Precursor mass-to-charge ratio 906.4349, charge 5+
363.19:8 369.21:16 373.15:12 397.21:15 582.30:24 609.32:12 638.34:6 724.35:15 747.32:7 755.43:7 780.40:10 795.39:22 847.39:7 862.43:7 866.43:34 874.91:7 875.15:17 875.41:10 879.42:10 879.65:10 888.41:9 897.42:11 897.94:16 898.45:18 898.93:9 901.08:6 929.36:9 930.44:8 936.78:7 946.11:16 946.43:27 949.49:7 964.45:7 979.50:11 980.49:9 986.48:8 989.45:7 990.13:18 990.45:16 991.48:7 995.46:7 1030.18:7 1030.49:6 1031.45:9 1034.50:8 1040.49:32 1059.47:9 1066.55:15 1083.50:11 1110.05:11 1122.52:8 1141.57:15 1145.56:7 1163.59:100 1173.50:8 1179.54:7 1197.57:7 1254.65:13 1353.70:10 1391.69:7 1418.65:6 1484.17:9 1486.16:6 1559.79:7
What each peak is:
363.19	y3
609.32	y5
724.35	y6
795.39	y7
866.43	y8
979.50	y9
1066.55	y10
1163.59	y11
582.30	y11 2+
1391.69	y13
1559.79	y15
780.40	y15 2+
990.45	b24 3+
1122.52	b28 3+
369.21	int. PSLA
397.21	int. PADL
Peptide call: (+26)-LKEC(cam)C(cam)EKPLLEKSHC(cam)IAEVENDEMPADLPSLAADFVESK
How sure: 30%
Close rivals: nothing close
Neutral mass: 4527.138 Da

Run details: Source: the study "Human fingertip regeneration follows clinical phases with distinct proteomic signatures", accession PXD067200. Sample organism: Homo sapiens. Protein digestion was performed with trypsin. Instrument = Q Exactive HF.